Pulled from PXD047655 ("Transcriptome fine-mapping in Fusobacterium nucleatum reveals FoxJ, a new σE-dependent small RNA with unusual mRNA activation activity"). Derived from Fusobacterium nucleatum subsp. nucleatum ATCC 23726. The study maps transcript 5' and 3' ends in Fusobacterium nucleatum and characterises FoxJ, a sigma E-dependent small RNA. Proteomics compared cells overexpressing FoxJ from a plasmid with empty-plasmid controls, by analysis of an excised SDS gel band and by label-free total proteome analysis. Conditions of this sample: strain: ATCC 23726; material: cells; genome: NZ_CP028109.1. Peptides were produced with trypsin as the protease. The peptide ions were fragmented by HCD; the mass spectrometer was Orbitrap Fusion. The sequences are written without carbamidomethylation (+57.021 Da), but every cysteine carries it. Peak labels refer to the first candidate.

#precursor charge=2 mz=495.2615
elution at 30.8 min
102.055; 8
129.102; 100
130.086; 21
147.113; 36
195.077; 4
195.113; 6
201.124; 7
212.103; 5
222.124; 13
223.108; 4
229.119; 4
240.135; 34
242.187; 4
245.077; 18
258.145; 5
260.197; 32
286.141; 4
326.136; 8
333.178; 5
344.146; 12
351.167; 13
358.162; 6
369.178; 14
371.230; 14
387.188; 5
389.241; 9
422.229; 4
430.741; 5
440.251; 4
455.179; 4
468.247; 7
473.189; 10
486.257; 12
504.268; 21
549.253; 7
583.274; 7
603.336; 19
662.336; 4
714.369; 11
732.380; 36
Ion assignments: [(129.102, "y1-H2O"), (147.113, "y1"), (732.380, "y6"), (240.135, "b2-H2O"), (260.197, "y2"), (504.268, "y4"), (130.086, "y1-NH3"), (603.336, "y5"), (245.077, "int DE"), (369.178, "b3-H2O"), (371.230, "y3-H2O"), (486.257, "b4"), (344.146, "int EVD"), (714.369, "y6-H2O"), (473.189, "int EVDE"), (389.241, "y3"), (102.055, "a1"), (326.136, "int EVD-H2O"), (468.247, "b4-H2O"), (201.124, "int EV-CO"), (583.274, "b5-H2O"), (358.162, "int DEL"), (430.741, "y7++"), (387.188, "b3"), (258.145, "b2"), (242.187, "y2-H2O"), (229.119, "int EV"), (422.229, "y7-NH3++")]
Leading candidate: EKEVDELK [firm, 99%]
Modifications: none
Theoretical neutral mass: 988.5077 Da
Mass error: +0.8 ppm
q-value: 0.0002
Protein's organism: Fusobacterium nucleatum
Observed mass: 988.508 Da